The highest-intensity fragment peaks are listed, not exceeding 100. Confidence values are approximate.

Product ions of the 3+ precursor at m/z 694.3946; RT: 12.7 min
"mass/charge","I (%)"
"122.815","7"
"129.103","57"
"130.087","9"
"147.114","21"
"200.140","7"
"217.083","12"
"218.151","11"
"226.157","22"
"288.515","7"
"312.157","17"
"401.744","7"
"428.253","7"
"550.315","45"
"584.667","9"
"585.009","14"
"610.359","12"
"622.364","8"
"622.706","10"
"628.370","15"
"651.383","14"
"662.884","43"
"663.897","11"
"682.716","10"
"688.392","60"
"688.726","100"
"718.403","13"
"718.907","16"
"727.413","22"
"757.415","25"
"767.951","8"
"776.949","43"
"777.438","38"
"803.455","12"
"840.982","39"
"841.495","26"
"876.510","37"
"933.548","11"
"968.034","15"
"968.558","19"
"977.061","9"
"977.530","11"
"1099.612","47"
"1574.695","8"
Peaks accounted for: 129.103: y1-18, 130.087: y1-17, 147.114: y1, 200.140: y2-18, 217.083: b2, 218.151: y2, 226.157: internal PK, 312.157: b3-18, 401.744: y7^2, 428.253: internal AKVE, 550.315: y10^2, 610.359: b6-18, 628.370: b6, 651.383: y18^3, 662.884: y12^2, 688.392: parent-18^3, 688.726: parent-17^3, 718.403: y13-18^2, 718.907: y13-17^2, 727.413: y13^2, 757.415: b7, 776.949: y14^2, 840.982: y15^2, 876.510: y16^2, 968.034: b18^2, 1099.612: y10
Likeliest peptide: ESIAKVEPKPAEVRESIAK (99%)
Modifications: none | Formula: C91H157N25O30 | Theoretical neutral mass: 2080.1528 Da | Cleavages seen: 11 of 18 | Protein's organism: Acididesulfobacillus acetoxydans | Measured neutral mass: 2080.162 Da | Order not fixed by the main ion series: P8-K9, P10-E12, V13-I17

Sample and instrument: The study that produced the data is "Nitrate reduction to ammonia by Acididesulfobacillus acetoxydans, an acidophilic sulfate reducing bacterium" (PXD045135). Source organism: Acididesulfobacillus acetoxydans. Sample details: strain: DSM 29876; material: cells; medium: anoxic basal medium with glycerol and yeast extract; time: mid-exponential phase; treatment: sulfate as electron acceptor (20 mM sulfate). The digest was prepared with trypsin. The peptide ions were fragmented by HCD; the mass spectrometer was Orbitrap Exploris 480.